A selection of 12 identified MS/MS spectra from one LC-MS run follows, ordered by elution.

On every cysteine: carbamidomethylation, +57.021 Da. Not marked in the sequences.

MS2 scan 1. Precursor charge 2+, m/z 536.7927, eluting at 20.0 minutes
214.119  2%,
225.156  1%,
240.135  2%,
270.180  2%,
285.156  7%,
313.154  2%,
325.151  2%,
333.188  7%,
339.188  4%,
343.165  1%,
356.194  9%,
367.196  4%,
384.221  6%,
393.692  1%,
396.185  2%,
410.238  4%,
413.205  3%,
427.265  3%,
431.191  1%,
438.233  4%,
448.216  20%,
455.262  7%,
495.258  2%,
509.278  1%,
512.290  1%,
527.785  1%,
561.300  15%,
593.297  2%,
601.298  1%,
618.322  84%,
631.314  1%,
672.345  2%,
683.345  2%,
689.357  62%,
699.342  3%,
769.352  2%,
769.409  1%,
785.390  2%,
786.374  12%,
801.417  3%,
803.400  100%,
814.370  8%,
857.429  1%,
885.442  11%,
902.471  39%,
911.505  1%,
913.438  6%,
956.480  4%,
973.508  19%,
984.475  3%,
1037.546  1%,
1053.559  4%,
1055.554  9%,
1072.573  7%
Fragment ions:
- y3, 333.19
- y4, 448.22
- y5, 561.30
- y6, 618.32
- y7, 689.36
- y8, 803.40
- y9, 902.47
- y10, 973.51
- b3, 270.18
- b4, 384.22
- b5, 455.26
- y4-NH3, 431.19
- y6-NH3, 601.30
- y8-H2O, 785.39
- y8-NH3, 786.37
- y8-NH3 2+, 393.69
- y9-NH3, 885.44
- y10-NH3, 956.48
- b4-NH3, 367.20
- b5-NH3, 438.23
- b6-NH3, 495.26
- a5, 427.27
- precursor-H2O 2+, 527.79
- precursor, 1072.57
- internal VN, 214.12
- internal AVN, 285.16
- internal AVNA, 356.19
Likeliest peptide: VAVNAGIDASR - near certain
Precursor error: +3.3 ppm

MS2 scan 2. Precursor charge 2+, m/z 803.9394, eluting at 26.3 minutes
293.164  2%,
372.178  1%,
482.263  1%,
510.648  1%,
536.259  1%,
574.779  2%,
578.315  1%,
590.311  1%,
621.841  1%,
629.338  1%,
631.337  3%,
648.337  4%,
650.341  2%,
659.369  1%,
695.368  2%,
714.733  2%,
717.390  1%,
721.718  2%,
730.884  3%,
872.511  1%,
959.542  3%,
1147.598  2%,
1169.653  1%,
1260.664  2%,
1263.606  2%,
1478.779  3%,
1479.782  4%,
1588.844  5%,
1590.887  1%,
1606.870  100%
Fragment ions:
- y8, 959.54
- y12, 1478.78
- b5, 648.34
- b9, 1147.60
- b11 2+, 695.37
- b12 2+, 730.88
- y10-H2O, 1169.65
- b10-H2O 2+, 621.84
- precursor, 1606.87
- y12 M+1, 1479.78
Likeliest peptide: KYQDIKLEELEAK - very likely
Precursor error: +1.8 ppm
Protein's organism: Flavobacterium johnsoniae

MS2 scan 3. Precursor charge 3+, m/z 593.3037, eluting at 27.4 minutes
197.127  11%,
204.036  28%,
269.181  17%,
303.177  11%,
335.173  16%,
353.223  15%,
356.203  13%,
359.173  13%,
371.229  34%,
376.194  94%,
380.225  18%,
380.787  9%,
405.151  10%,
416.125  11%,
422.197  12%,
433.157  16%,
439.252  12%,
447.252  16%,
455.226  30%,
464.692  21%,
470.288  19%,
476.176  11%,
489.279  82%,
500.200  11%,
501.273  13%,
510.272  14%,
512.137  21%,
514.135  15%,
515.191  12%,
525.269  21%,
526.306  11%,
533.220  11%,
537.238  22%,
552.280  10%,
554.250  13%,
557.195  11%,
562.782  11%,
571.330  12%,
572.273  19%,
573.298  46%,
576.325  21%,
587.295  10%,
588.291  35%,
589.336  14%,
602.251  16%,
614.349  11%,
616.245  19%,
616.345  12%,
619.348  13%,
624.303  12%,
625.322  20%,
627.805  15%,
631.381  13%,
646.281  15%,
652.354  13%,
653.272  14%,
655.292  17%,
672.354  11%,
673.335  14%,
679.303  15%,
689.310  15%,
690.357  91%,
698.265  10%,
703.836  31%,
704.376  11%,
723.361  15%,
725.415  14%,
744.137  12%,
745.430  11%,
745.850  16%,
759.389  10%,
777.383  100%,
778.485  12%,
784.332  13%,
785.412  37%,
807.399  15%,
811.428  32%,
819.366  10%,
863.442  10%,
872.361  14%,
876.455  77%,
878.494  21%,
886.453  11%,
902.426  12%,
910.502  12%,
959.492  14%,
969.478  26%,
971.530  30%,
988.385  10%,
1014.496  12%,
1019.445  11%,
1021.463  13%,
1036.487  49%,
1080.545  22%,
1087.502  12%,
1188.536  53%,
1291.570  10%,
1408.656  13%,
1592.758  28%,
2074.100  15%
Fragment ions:
- y3, 376.19
- y4, 489.28
- y6, 690.36
- y7, 777.38
- y8, 876.46
- y9, 1036.49
- b4, 371.23
- b9, 902.43
- y3-NH3, 359.17
- y6-H2O, 672.35
- y6-NH3, 673.34
- y9-NH3, 1019.45
- y12-NH3, 1291.57
- y12-NH3 2+, 646.28
- y14-H2O 2+, 745.85
- b4-H2O, 353.22
- precursor-H2O 3+, 587.30
Likeliest peptide: AVVTVSNACVSNSISNR - near certain
Precursor error: +5.9 ppm
Protein's organism: Flavobacterium johnsoniae

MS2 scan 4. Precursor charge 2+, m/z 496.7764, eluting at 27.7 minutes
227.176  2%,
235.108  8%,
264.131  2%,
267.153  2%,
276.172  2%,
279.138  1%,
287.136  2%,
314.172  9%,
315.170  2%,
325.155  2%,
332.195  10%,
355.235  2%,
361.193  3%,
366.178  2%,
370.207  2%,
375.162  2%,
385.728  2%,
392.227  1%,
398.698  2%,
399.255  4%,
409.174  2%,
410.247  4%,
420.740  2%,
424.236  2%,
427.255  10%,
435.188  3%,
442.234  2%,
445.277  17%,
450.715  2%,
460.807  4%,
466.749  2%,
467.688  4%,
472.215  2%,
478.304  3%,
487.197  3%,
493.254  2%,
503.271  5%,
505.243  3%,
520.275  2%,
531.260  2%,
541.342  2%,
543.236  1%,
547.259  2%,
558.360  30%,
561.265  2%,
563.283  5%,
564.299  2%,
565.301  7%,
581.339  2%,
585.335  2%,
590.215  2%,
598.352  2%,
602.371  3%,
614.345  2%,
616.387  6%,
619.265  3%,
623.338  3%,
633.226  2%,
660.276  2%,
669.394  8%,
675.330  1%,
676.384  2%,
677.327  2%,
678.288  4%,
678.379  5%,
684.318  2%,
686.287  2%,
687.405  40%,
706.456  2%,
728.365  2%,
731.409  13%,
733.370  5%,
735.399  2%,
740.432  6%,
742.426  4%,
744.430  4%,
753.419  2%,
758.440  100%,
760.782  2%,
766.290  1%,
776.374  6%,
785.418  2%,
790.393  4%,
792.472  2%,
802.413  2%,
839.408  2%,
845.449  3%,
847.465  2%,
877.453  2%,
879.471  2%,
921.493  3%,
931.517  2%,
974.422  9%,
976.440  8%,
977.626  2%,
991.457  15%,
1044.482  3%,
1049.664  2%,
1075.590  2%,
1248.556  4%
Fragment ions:
- y3, 332.20
- y4, 445.28
- y5, 558.36
- y6, 687.41
- y7, 758.44
- b2, 235.11
- b4, 435.19
- y3-NH3, 315.17
- y6-H2O, 669.39
- y7-H2O, 740.43
- internal LL, 227.18
- internal AEL, 314.17
- internal LLQ, 355.24
- internal AELL, 427.26
Likeliest peptide: AYAELLQGK - near certain
Precursor error: +4.4 ppm

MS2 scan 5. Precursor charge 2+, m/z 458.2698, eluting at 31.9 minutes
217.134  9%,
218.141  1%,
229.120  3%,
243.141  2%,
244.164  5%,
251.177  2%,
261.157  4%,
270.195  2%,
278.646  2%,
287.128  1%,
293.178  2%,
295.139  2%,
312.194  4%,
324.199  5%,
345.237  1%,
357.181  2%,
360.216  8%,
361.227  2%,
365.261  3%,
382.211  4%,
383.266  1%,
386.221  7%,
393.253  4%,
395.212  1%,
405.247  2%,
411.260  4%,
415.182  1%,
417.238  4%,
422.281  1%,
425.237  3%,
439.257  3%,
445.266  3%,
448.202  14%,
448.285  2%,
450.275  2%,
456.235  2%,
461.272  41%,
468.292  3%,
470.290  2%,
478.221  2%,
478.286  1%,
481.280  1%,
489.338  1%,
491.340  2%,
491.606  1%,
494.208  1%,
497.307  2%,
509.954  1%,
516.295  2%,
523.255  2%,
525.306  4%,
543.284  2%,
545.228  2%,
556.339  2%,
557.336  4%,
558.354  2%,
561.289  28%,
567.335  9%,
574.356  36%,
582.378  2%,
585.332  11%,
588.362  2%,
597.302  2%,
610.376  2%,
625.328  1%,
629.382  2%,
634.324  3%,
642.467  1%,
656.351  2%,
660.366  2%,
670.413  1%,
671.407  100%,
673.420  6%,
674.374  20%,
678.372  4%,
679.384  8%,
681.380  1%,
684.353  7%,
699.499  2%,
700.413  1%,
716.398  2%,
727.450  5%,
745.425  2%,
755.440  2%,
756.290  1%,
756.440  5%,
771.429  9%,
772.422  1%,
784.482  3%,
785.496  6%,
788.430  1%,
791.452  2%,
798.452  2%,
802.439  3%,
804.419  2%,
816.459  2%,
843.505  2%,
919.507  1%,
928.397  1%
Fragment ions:
- y3, 261.16
- y5, 461.27
- y6, 574.36
- y7, 671.41
- y8, 784.48
- y6-H2O, 556.34
- y6-NH3, 557.34
- a2, 217.13
- internal PIT, 312.19
- internal PITV, 411.26
- internal PITVGG, 525.31
Likeliest peptide: MLPITVGGK - very likely
Precursor error: -1.0 ppm
Protein's organism: Flavobacterium johnsoniae

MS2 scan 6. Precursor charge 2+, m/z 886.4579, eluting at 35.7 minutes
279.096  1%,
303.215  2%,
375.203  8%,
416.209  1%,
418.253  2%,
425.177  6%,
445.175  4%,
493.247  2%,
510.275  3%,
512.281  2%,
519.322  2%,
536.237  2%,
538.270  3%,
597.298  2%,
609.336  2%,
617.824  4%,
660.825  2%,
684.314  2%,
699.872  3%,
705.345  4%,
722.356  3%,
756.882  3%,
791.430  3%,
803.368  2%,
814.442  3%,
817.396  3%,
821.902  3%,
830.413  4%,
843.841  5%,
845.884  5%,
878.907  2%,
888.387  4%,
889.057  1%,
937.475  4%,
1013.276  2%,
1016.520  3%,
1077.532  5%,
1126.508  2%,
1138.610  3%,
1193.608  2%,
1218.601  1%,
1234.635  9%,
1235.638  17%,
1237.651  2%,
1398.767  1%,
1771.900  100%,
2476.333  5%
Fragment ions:
- y2, 303.22
- y7, 937.48
- y10, 1234.64
- y10 2+, 617.82
- b3, 375.20
- b4, 538.27
- b6, 722.36
- a4, 510.28
- precursor, 1771.90
Likeliest peptide: IFNYPSIQYEVDKR - very likely
Precursor error: +4.0 ppm

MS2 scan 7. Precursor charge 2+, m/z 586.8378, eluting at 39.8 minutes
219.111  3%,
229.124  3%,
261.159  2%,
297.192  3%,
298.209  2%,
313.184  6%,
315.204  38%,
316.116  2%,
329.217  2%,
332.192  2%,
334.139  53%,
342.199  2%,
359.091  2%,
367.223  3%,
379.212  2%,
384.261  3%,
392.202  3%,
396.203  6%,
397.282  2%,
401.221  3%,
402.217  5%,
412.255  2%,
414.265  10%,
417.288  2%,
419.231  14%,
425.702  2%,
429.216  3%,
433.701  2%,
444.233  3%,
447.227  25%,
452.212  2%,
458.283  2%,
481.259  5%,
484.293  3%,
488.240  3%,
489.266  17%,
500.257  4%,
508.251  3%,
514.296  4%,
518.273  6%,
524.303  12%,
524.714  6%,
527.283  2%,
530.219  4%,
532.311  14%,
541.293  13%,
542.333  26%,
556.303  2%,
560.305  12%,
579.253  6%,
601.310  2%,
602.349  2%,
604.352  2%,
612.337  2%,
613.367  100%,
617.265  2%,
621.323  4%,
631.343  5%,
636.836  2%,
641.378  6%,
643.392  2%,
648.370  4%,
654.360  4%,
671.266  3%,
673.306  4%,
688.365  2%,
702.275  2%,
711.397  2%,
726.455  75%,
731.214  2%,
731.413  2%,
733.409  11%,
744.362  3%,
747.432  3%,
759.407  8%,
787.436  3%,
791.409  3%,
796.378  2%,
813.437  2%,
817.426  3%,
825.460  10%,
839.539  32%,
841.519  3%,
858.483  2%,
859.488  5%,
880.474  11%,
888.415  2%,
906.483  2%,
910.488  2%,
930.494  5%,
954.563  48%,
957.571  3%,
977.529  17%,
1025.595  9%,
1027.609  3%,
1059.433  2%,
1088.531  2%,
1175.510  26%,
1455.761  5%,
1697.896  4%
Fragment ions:
- y3, 315.20
- y4, 414.27
- y5, 542.33
- y6, 613.37
- y7, 726.46
- y8, 839.54
- y9, 954.56
- y10, 1025.60
- b2, 219.11
- b3, 334.14
- b4, 447.23
- b5, 560.31
- b6, 631.34
- b7, 759.41
- b8, 858.48
- y3-H2O, 297.19
- b4-H2O, 429.22
- a4, 419.23
- a5, 532.31
- a7, 731.41
- internal LAQV, 412.26
Likeliest peptide: FADLLAQVPAK - near certain
Precursor error: +0.8 ppm
Protein's organism: Flavobacterium johnsoniae

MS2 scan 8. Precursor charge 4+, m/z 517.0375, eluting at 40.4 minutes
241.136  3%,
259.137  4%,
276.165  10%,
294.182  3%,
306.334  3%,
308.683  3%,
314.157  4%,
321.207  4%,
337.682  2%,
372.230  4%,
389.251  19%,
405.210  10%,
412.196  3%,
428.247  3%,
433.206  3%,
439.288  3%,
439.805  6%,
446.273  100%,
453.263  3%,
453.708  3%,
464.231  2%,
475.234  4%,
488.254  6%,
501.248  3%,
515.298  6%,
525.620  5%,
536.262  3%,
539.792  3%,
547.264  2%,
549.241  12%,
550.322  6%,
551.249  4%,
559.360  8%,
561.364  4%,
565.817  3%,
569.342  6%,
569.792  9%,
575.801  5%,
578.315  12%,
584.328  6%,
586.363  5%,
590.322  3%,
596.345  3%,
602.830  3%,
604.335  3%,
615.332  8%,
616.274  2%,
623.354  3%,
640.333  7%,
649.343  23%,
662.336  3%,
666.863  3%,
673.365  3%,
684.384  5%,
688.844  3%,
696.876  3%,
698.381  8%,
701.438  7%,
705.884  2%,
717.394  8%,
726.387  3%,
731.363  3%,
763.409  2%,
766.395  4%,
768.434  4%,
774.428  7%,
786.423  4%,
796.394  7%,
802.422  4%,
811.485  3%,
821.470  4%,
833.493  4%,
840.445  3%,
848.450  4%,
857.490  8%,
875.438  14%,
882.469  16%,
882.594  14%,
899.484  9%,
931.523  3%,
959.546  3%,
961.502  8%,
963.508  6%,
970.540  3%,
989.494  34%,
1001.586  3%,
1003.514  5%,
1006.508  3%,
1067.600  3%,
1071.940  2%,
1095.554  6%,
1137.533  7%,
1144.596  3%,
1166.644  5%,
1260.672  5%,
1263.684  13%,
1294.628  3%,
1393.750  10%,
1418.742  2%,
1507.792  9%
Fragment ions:
- y2, 276.17
- y3, 389.25
- y4, 446.27
- y5, 559.36
- y8, 899.48
- y9, 970.54
- y14 2+, 774.43
- b10, 1166.64
- b11, 1263.68
- b12 2+, 696.88
- y2-NH3, 259.14
- y3-NH3, 372.23
- y8-NH3, 882.47
- y13-NH3 2+, 717.39
- b9-NH3 2+, 539.79
- b11-H2O 2+, 623.35
- internal PMVLH, 578.32
Likeliest peptide: IEKFPMVLHAPENIGLTR - near certain
Precursor error: +0.9 ppm
Protein's organism: Flavobacterium johnsoniae

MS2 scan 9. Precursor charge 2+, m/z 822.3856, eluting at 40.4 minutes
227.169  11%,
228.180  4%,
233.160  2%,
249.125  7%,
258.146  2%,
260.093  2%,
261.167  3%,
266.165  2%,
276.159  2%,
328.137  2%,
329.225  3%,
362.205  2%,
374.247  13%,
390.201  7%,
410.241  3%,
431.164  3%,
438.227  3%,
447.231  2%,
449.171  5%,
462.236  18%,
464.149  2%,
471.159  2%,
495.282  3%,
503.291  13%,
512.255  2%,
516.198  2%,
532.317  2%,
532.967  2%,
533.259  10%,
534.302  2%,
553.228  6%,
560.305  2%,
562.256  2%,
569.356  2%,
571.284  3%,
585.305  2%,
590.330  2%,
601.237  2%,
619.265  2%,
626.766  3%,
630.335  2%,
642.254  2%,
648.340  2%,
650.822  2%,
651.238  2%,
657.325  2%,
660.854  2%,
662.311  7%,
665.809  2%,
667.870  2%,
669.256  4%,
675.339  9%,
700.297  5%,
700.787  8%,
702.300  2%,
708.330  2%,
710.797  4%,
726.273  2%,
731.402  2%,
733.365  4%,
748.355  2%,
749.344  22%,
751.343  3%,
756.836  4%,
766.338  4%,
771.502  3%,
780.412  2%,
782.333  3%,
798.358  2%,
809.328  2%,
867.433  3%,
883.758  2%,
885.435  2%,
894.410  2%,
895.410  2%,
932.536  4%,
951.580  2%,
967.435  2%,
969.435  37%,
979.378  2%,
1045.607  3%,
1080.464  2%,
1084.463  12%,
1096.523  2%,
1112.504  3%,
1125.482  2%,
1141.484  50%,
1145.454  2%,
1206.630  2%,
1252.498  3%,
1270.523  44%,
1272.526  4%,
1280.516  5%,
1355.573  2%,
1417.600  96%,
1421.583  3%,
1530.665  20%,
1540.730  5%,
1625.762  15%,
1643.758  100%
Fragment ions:
- y2, 276.16
- y3, 462.24
- y5, 662.31
- y6, 749.34
- y8, 969.44
- y9, 1084.46
- y10, 1141.48
- y11, 1270.52
- y12, 1417.60
- y13, 1530.67
- b3, 374.25
- b4, 503.29
- b5, 560.31
- b6, 675.34
- b8, 895.41
- y2-H2O, 258.15
- y7-H2O, 894.41
- y11-H2O, 1252.50
- y11-H2O 2+, 626.77
- y12-H2O 2+, 700.30
- y12-NH3 2+, 700.79
- y13-H2O 2+, 756.84
- b6-H2O, 657.33
- a5, 532.32
- a8, 867.43
- precursor, 1643.76
- internal LFE, 390.20
- internal FEGD, 449.17
Likeliest peptide: ILFEGDGYSEAWEK - near certain
Precursor error: +3.1 ppm

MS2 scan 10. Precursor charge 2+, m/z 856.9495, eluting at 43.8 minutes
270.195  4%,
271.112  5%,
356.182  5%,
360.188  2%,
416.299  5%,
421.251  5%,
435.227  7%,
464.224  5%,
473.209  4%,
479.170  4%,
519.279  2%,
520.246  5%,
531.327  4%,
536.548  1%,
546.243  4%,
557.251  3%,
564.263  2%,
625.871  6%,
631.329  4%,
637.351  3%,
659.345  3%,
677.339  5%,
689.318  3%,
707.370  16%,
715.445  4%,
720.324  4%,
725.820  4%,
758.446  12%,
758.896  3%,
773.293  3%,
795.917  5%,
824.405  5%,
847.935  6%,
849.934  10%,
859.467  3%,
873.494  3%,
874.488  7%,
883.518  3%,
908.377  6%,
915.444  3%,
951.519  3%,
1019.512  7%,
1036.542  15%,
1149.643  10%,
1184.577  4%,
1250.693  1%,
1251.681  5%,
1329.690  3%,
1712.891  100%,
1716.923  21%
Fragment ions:
- y3, 416.30
- y4, 531.33
- y6, 758.45
- y7, 873.49
- y8, 1036.54
- y9, 1149.64
- y10, 1250.69
- y11 2+, 707.37
- b5, 564.26
- b6, 677.34
- y8-NH3, 1019.51
- b6-H2O, 659.35
- precursor-H2O 2+, 847.94
- precursor, 1712.89
Likeliest peptide: DALYTLYDNLDLRK - near certain
Precursor error: +3.7 ppm
Protein's organism: Flavobacterium johnsoniae

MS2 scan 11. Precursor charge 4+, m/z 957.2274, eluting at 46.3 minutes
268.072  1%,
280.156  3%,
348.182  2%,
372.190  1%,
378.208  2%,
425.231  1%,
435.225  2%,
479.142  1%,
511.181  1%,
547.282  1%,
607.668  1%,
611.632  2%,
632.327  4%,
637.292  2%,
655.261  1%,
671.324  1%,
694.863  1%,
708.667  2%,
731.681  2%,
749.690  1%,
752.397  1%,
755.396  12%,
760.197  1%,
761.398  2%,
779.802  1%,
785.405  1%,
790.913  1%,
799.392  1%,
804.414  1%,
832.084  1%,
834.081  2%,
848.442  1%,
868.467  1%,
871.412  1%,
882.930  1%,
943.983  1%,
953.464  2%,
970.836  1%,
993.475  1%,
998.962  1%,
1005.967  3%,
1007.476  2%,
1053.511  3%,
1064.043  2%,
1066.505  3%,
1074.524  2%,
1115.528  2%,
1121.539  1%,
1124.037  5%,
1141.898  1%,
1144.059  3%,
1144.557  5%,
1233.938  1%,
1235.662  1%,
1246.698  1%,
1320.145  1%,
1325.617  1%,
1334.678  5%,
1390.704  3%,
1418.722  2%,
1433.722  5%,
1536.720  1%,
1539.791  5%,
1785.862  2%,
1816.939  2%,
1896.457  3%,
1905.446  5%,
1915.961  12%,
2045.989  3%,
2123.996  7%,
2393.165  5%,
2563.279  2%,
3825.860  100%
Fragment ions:
- y6, 755.40
- y6 2+, 378.21
- y7, 868.47
- y14, 1539.79
- y19 2+, 1066.51
- y21, 2393.17
- y23, 2563.28
- b11 2+, 632.33
- b12, 1334.68
- b13, 1433.72
- b14 2+, 790.91
- b18 2+, 1005.97
- b19, 2124.00
- b19 3+, 708.67
- b20 2+, 1144.06
- y14-H2O 2+, 761.40
- b16-NH3 2+, 882.93
- b19-H2O 2+, 1053.51
- precursor, 3825.86
- internal NSVA, 372.19
- b20 2+ M+1, 1144.56
Likeliest peptide: KFMAEMKPNSVAVFNSNDIYPISADSTLPFAQHR - very likely
Precursor error: +3.9 ppm
Protein's organism: Flavobacterium johnsoniae

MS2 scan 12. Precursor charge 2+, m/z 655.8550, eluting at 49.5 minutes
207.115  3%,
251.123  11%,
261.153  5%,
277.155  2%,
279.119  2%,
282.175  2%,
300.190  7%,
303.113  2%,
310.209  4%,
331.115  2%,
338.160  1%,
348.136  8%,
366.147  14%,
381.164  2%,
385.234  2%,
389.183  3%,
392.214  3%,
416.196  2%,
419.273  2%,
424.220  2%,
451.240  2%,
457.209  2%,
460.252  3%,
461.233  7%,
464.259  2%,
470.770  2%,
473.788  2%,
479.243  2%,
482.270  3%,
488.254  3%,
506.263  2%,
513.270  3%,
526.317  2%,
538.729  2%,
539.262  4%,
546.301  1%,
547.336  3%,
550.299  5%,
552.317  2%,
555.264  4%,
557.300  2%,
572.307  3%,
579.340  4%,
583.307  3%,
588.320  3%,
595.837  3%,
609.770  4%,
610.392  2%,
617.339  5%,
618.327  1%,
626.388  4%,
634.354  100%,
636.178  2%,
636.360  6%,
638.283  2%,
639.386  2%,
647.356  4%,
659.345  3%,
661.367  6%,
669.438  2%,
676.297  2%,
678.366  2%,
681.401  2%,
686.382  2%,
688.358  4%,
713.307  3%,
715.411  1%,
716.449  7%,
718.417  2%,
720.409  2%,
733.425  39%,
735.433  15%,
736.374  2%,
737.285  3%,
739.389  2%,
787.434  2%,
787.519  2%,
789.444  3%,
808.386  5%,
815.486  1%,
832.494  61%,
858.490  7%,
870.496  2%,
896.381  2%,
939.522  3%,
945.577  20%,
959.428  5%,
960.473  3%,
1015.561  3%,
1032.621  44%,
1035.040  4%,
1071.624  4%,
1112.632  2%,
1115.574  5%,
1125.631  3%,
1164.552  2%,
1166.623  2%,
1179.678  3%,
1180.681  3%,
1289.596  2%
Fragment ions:
- y2, 261.15
- y3, 424.22
- y5, 634.35
- y6, 733.43
- y7, 832.49
- y8, 945.58
- y9, 1032.62
- y10, 1179.68
- b2, 279.12
- b3, 366.15
- y5-NH3, 617.34
- b3-H2O, 348.14
- a2, 251.12
- a3, 338.16
- precursor-NH3 2+, 647.36
- internal LY, 277.16
- internal SIV, 300.19
- internal PLYN, 488.25
- y10 M+1, 1180.68
Likeliest peptide: MFSIVVPLYNK - very likely
Precursor error: -11.4 ppm
Protein's organism: Flavobacterium johnsoniae

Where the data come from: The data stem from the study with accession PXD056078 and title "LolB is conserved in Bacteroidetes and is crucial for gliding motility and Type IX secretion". The sample comes from Flavobacterium johnsoniae. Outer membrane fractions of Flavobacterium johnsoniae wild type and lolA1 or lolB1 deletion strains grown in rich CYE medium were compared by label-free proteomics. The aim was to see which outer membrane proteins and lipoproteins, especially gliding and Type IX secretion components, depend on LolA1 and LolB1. Proteins were proteolysed with trypsin. The instrument in this experiment was timsTOF Pro.